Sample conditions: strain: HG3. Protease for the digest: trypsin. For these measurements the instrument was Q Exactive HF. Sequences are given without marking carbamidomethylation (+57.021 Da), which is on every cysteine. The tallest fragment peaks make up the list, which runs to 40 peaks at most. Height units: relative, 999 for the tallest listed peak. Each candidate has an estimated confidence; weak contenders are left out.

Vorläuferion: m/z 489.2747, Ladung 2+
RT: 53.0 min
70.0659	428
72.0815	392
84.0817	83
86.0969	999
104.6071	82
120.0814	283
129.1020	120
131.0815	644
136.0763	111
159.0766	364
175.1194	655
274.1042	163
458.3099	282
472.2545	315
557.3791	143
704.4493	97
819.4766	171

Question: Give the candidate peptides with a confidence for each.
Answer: {"SADFVVLAR": "99%"}

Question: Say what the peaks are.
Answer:
immonium V	72.0815
immonium L/I	86.0969
immonium F	120.0814
a2	131.0815
b2	159.0766
y1	175.1194
b3	274.1042
y4	458.3099
y5	557.3791
y6	704.4493
y7	819.4766

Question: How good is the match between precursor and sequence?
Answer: Theoretical m/z = 489.2744, thus error = +0.7 ppm.

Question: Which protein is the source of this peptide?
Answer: Amidohydrolase (NMQ05_05875, A0ACD4B9T7, Microbacterium maritypicum), residues 511 to 519 (shared; other genes: 2).